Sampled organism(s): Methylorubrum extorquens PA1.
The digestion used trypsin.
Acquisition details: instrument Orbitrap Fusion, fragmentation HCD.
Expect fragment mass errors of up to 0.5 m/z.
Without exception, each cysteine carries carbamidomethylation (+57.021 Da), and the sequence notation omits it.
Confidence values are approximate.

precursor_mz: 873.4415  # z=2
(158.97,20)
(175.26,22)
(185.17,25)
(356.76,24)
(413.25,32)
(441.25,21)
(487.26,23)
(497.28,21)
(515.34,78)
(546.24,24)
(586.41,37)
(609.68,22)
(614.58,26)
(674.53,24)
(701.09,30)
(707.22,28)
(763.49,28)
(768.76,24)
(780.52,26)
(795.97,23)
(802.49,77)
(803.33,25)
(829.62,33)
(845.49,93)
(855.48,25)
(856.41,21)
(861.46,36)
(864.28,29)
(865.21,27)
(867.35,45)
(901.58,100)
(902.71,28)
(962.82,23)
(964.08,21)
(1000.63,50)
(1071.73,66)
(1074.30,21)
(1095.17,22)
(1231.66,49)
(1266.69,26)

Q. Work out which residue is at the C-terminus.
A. Lysine, K.

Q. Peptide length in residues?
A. 18 residues long.

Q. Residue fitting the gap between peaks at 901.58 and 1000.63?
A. The peaks are 99.05 apart, matching valine (V) with residue mass 99.07.

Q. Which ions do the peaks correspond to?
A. 185.17 b2; 487.26 a6; 497.28 b6-H2O; 515.34 y5 or b6; 586.41 y6; 802.49 y8; 803.33 y8 isotope; 845.49 b9; 864.28 precursor-H2O^2; 901.58 y9; 902.71 y9 isotope; 1000.63 y10; 1071.73 y11; 1231.66 y12

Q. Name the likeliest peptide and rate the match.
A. {"LADSGACAVVTDAPGLTK": "99%"}

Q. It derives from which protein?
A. AMP-dependent synthetase and ligase (Mchl_4898, B7KSJ5), residues 144 to 161.

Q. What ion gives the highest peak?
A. The signal at m/z 901.58 corresponds to y9, namely the last 9 residues (VTDAPGLTK), charge 1+.

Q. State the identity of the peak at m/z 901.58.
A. Assignment for m/z 901.58: y9, i.e. the last 9 residues (VTDAPGLTK), charge 1+.